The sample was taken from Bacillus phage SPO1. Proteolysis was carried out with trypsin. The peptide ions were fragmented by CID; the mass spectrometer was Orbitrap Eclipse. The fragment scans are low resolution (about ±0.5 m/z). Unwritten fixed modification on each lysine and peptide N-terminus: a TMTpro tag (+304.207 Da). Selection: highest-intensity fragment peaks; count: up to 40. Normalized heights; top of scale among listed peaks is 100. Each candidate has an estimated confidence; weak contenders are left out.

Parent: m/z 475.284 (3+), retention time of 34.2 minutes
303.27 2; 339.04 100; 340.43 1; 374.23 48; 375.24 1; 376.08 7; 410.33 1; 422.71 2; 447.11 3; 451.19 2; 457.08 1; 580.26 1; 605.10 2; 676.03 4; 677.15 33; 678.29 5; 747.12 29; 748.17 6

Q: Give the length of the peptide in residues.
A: Number of residues: 8.

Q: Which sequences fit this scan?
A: ATQAAPEK, very strong

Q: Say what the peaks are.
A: 339.04 is b4++ or y3++ | 374.23 is b5++ | 376.08 is b1 | 422.71 is b6++ | 451.19 is y1 | 605.10 is b3 | 676.03 is b4 | 677.15 is y3 | 678.29 is y3 13C | 747.12 is b5

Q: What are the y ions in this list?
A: y1 and y3.

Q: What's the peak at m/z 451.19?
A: The m/z 451.19 peak is y1, meaning the last residue (K), charge 1+.

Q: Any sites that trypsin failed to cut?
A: No site was missed.

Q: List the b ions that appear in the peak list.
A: b1, b3, b4, b5 and b6.